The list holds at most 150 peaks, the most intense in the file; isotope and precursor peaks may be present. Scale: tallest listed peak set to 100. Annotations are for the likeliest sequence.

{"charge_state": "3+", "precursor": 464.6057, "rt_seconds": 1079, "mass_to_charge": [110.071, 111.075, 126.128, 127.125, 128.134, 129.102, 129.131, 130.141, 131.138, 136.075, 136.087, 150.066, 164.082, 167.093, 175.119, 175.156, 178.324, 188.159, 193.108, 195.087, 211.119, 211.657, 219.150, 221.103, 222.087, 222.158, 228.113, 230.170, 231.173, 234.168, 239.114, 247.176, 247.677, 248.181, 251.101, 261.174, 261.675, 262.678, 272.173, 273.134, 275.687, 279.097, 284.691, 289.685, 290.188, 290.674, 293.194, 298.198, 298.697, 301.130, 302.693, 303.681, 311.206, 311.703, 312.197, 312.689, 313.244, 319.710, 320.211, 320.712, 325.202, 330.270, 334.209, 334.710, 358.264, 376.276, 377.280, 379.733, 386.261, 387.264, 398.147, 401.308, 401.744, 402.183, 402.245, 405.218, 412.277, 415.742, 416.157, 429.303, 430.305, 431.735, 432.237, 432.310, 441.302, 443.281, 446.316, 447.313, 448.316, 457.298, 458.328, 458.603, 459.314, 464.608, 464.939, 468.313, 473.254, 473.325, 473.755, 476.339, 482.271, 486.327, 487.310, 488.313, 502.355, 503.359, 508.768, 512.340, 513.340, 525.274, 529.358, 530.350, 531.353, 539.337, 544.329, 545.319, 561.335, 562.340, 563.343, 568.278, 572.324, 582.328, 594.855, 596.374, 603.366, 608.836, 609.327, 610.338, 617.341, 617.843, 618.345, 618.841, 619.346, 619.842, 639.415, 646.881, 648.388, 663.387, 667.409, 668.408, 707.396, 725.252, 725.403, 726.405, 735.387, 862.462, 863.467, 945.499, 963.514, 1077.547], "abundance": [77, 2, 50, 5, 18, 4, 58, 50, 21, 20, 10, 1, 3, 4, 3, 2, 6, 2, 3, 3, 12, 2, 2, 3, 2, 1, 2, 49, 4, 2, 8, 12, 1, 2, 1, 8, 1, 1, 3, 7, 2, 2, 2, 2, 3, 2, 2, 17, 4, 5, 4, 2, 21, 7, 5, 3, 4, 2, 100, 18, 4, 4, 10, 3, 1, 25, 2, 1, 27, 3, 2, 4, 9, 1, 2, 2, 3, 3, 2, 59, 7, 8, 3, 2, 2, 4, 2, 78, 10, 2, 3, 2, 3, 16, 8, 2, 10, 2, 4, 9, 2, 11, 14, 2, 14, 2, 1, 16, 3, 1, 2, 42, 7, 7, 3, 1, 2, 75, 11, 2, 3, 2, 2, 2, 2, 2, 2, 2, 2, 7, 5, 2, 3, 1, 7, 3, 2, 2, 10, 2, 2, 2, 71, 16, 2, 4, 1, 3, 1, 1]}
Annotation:
- 376.276: y(1)
- 447.313: y(2)
- 562.340: y(3)
- 725.403: y(4)
- 862.462: y(5)
- 431.735: y(5) 2+
- 963.514: y(6)
- 429.303: b(2)
- 530.350: b(3)
- 667.409: b(4)
- 334.209: b(4) 2+
- 415.742: b(5) 2+
- 945.499: b(6)
- 473.254: b(6) 2+
- 508.768: b(7) 2+
- 358.264: y(1)-H2O
- 544.329: y(3)-H2O
- 545.319: y(3)-NH3
- 707.396: y(4)-H2O
- 412.277: b(2)-NH3
- 512.340: b(3)-H2O
- 325.202: b(4)-H2O 2+
- 401.308: a(2)
- 502.355: a(3)
- 639.415: a(4)
- 458.603: precursor-H2O 3+
- 464.608: precursor 3+
- 211.119: int(TH-CO)
- 221.103: int(TH-H2O)
- 239.114: int(TH)
- 251.101: int(YD-CO)
- 273.134: int(HY-CO)
- 279.097: int(YD)
- 301.130: int(HY)
- 416.157: int(HYD)
- 441.302: int(K[+229.1629]T-H2O)
- 459.314: int(K[+229.1629]T)
- 596.374: int(K[+229.1629]TH)
- 110.071: immonium H
- 136.075: immonium Y
- 230.170: cleaved tag
- 126.128: tag reporter
- 127.125: tag reporter
- 128.134: tag reporter
- 129.131: tag reporter
- 130.141: tag reporter
- 131.138: tag reporter
- 111.075: immonium H isotope
- 231.173: cleaved tag isotope
- 334.710: b(4) 2+ isotope
- 377.280: y(1) isotope
- 430.305: b(2) isotope
- 432.237: y(5) 2+ isotope
- 448.316: y(2) isotope
- 464.939: precursor 3+ isotope
- 473.755: b(6) 2+ isotope
- 503.359: a(3) isotope
- 513.340: b(3)-H2O isotope
- 531.353: b(3) isotope
- 563.343: y(3) isotope
- 668.408: b(4) isotope
- 726.405: y(4) isotope
- 863.467: y(5) isotope
Assignment: AK[+229.1629]THYDAK[+229.1629]
Estimated probability: 0.99
Mods: a TMT 6/10/11-plex tag on K2 and a TMT 6/10/11-plex tag on K8 | Explained intensity: 68% | Bonds covered: 6 of 7 | Source protein: Nuclear mitotic apparatus protein 1 (NUMA1, Q14980) | Location: 1617-1624 | Stretches of unproven order: A1-K2

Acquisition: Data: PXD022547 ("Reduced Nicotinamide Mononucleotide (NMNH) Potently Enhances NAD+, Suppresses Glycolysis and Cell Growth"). The sample comes from Homo sapiens. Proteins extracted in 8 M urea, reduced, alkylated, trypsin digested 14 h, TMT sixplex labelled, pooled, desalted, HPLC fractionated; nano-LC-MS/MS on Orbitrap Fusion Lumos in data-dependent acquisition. Sample details: material: cultured cells. enzyme=trypsin. Peptides were fragmented with HCD and the spectra were recorded on Orbitrap Fusion Lumos.